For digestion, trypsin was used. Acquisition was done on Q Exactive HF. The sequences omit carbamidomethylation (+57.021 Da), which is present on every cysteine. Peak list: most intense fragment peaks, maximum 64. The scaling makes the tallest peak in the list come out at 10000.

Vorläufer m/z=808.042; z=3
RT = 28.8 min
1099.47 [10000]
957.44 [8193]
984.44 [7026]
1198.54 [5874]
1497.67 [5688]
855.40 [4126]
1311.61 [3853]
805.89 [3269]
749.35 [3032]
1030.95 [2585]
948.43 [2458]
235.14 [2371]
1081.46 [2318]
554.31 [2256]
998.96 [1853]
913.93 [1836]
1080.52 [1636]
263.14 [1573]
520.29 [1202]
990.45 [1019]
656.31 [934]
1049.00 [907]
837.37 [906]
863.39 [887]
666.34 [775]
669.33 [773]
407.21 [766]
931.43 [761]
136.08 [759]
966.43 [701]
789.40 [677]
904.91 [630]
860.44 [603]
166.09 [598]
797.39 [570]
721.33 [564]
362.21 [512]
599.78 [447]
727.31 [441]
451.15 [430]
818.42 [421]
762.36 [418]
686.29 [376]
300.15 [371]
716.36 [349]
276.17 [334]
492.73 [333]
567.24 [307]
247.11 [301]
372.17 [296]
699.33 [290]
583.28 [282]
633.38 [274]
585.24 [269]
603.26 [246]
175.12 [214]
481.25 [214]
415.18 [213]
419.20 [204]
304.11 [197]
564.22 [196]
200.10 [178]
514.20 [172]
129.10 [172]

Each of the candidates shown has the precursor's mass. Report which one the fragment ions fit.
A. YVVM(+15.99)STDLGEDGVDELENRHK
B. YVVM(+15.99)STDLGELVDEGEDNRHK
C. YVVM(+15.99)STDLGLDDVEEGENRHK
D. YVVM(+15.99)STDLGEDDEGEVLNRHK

Final answer: B, YVVM(+15.99)STDLGELVDEGEDNRHK.

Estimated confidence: near certain
Peak assignments: 129.10 (y1-H2O) | 136.08 (imm. Y) | 235.14 (a2) | 247.11 (VM(+15.99) internal) | 263.14 (b2) | 300.15 (LGE internal) | 304.11 (STD internal) | 362.21 (b3) | 415.18 (DLGE internal) | 419.20 (y7-H2O++) | 451.15 (M(+15.99)STD internal) | 492.73 (y8++) | 554.31 (y4) | 599.78 (y10++) | 656.31 (y11++) | 669.33 (y5) | 749.35 (y13++) | 805.89 (y14++) | 855.40 (y7) | 863.39 (y15++) | 904.91 (y16-H2O++) | 913.93 (y16++) | 948.43 (y17-H2O++) | 957.44 (y17++) | 966.43 (y8-H2O) | 984.44 (y8) | 998.96 (y18-CH4SO++) | 1030.95 (y18++) | 1081.46 (y9-H2O) | 1099.47 (y9) | 1198.54 (y10) | 1311.61 (y11) | 1497.67 (y13)